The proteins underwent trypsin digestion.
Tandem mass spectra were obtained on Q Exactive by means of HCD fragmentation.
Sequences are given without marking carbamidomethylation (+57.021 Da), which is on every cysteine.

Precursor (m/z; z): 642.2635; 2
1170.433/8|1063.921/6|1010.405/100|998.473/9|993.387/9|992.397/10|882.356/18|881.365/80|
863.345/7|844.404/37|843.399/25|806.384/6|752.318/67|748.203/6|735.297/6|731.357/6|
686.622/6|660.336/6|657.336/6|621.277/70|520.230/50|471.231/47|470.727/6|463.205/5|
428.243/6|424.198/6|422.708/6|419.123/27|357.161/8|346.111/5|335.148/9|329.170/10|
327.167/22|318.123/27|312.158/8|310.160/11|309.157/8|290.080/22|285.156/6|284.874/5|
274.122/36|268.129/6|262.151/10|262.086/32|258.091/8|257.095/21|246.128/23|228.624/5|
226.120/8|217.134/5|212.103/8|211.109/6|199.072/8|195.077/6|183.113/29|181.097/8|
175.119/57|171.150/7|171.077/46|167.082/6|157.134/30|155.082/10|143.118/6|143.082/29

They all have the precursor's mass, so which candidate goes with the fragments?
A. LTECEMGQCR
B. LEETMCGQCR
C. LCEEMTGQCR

Answer: C

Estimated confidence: very high, 99%
Peak assignments: y1 175.119 | a2 246.128 | int. CE-28 262.086 | b2 274.122 | int. CE 290.080 | y2-17 318.123 | y2 335.148 | int. CEE 419.123 | y3 463.205 | y4 520.230 | y5 621.277 | y6-17 735.297 | y6 752.318 | y7-18 863.345 | y7 881.365 | y8-18 992.397 | y8 1010.405 | y9 1170.433